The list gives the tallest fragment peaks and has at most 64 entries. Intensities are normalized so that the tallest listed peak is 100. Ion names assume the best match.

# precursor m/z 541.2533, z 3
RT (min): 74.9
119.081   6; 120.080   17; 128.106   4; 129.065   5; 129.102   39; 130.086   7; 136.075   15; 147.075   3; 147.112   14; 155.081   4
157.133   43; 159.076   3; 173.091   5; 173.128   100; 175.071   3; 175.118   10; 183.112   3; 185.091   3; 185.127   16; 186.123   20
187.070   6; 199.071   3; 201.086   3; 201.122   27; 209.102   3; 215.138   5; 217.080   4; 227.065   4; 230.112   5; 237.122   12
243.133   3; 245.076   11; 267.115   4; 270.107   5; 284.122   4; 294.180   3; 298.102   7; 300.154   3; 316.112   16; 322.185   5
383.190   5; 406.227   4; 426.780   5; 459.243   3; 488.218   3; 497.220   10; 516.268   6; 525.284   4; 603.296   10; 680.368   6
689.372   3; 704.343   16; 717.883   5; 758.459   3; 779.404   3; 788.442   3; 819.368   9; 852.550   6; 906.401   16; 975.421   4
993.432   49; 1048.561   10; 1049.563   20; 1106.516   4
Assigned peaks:
* 175.118 = y1+ +R
* 322.185 = y2+ +F
* 459.243 = y3+ +H
* 516.268 = y4+ +G
* 603.296 = y5+ +S
* 704.343 = y6+ +T
* 819.368 = y7+ +D
* 906.401 = y8+ +S
* 993.432 = y9+ +S
* 497.220 = y9++
* 1106.516 = y10+ +I
* 201.122 = b2+ +SL
* 975.421 = y9-H2O+
* 488.218 = y9-H2O++
* 183.112 = b2-H2O+
* 173.128 = a2+
* 147.075 = internal-SS-CO
* 157.133 = internal-AI-CO
* 159.076 = internal-DA-CO
* 175.071 = internal-SS
* 185.127 = internal-AI
* 187.070 = internal-DA
* 199.071 = internal-DT-H2O
* 215.138 = internal-LE-CO
* 217.080 = internal-DT
* 227.065 = internal-ED-H2O
* 243.133 = internal-LE
* 245.076 = internal-ED
* 298.102 = internal-EDA-H2O
* 300.154 = internal-DAI
* 316.112 = internal-EDA
* 120.080 = Imm-F
Plausible peptides:
1. SLEDAISSDTSGHFR | 0.99
Formula: C67H104N20O27 | Calculated monoisotopic mass: 1620.7380 Da | Precursor mass error: +0.1 ppm | Intensity explained: 64% | Bonds covered: 11 of 14 | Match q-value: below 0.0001 | Source protein: Annexin (LOC115571266, A0A671XDR7) | Organism: Sparus aurata | Residues whose order the peaks leave open: S1-L2, E3-A5

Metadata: The biological material was derived from Sparus aurata. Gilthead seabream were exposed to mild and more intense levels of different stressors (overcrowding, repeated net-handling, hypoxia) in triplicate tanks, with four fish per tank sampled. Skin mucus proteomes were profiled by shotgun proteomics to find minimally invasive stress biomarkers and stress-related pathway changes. Sample details: material: skin mucus; treatment: hypoxia. The protease used was trypsin. The mass spectrometer used for acquisition was Q Exactive.